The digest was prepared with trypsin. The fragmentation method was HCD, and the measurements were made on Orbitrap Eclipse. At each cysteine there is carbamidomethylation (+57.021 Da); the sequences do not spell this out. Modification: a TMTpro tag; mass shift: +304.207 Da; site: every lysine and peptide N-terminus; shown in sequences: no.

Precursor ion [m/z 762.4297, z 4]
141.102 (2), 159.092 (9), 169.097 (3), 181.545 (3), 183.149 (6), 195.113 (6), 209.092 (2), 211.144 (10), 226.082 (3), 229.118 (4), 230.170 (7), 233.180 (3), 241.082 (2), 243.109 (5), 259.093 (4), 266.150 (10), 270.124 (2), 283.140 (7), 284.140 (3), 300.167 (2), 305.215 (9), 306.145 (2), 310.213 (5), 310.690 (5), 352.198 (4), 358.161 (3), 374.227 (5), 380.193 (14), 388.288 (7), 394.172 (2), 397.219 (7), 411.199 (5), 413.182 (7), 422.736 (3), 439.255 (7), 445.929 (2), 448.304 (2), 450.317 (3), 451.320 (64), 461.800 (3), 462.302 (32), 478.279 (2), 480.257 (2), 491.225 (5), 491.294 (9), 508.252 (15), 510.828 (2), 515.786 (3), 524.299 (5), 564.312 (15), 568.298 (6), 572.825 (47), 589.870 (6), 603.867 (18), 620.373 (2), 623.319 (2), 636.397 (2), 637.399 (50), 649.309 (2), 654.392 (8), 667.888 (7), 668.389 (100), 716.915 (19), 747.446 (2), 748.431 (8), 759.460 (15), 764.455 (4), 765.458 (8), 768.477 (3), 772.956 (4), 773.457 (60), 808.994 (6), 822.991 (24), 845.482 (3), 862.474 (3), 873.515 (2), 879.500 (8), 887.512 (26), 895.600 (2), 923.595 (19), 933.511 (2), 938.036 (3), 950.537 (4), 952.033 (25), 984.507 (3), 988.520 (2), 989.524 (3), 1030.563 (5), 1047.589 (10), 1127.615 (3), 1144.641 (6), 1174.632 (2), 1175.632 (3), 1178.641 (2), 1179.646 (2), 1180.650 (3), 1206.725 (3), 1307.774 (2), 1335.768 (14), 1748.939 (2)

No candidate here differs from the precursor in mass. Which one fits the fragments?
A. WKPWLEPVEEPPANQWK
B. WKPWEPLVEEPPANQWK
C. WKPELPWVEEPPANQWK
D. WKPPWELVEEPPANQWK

WKPWEPLVEEPPANQWK, option B. b and y ion matches: 19 for A, 22 for B, 17 for C and 18 for D.

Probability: 99%
Ion assignments:
m/z 451.32: y(1)
m/z 637.40: y(2)
m/z 765.46: y(3)
m/z 879.50: y(4)
m/z 950.54: y(5)
m/z 1047.59: y(6)
m/z 524.30: y(6)++
m/z 1144.64: y(7)
m/z 572.83: y(7)++
m/z 491.29: b(1)
m/z 923.60: b(2)
m/z 462.30: b(2)++
m/z 510.83: b(3)++
m/z 1206.73: b(4)
m/z 603.87: b(4)++
m/z 1335.77: b(5)
m/z 668.39: b(5)++
m/z 716.92: b(6)++
m/z 773.46: b(7)++
m/z 822.99: b(8)++
m/z 887.51: b(9)++
m/z 952.03: b(10)++
m/z 620.37: y(2)-NH3
m/z 310.69: y(2)-NH3++
m/z 747.45: y(3)-H2O
m/z 748.43: y(3)-NH3
m/z 862.47: y(4)-NH3
m/z 933.51: y(5)-NH3
m/z 1030.56: y(6)-NH3
m/z 515.79: y(6)-NH3++
m/z 1127.62: y(7)-NH3
m/z 564.31: y(7)-NH3++
m/z 764.46: b(7)-H2O++
m/z 895.60: a(2)
m/z 1307.77: a(5)
m/z 141.10: internal-PA-CO
m/z 169.10: internal-PA
m/z 183.15: internal-PL-CO
m/z 195.11: internal-PP
m/z 211.14: internal-PL
m/z 229.12: internal-VE
m/z 241.08: internal-EE-H2O
m/z 243.11: internal-NQ
m/z 259.09: internal-EE
m/z 266.15: internal-PPA
m/z 283.14: internal-PAN
m/z 284.14: internal-PW
m/z 310.21: internal-PLV
m/z 358.16: internal-VEE
m/z 380.19: internal-PPAN
m/z 411.20: internal-PANQ
m/z 413.18: internal-PWE
m/z 439.26: internal-EPLV
m/z 508.25: internal-PPANQ
m/z 568.30: internal-PLVEE
m/z 623.32: internal-PWEPL
m/z 845.48: internal-KPWE
m/z 159.09: imm(W)
m/z 305.22: cleaved tag